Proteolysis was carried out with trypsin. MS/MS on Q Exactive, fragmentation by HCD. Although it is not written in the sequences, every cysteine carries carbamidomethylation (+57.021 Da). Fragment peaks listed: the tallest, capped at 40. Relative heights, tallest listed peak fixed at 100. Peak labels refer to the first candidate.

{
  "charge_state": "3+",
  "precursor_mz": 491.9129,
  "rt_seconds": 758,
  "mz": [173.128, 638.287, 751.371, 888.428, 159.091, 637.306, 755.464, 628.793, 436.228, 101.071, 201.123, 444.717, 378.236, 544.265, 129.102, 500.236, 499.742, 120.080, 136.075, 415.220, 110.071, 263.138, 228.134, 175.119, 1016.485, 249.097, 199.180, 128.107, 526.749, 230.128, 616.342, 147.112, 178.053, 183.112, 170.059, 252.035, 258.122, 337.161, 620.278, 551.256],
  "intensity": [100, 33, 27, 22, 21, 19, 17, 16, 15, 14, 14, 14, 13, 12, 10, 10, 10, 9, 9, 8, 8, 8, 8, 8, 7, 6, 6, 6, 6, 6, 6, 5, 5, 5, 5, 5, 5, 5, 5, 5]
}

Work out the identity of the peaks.
imm(Q) (101.071), imm(H) (110.071), imm(F) (120.080), imm(W) (159.091), a(2) (173.128), y(1) (175.119), b(2)-H2O (183.112), b(2) (201.123), int(WA-CO) (230.128), int(WA) (258.122), int(AQH) (337.161), y(3) (436.228), y(7)++ (444.717), y(8)-H2O++ (499.742), y(8)-NH3++ (500.236), y(9)++ (544.265), y(4) (551.256), y(5)-H2O (620.278), y(10)-NH3++ (628.793), y(10)++ (637.306), y(5) (638.287), y(6) (751.371), y(7) (888.428), y(8) (1016.485)

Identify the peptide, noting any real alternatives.
TVWAQHLSDNFR (confidence 99%)

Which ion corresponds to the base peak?
Ion: a(2). m/z: 173.128. Corresponds to the first 2 residues (TV), charge 1+, minus CO.

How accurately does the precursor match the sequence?
Expected m/z 491.9126; deviation +0.5 ppm.

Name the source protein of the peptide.
Large ribosomal subunit protein uL3 (rpl3, P34113, Dictyostelium discoideum), residues 104 to 115.

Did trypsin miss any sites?
None present.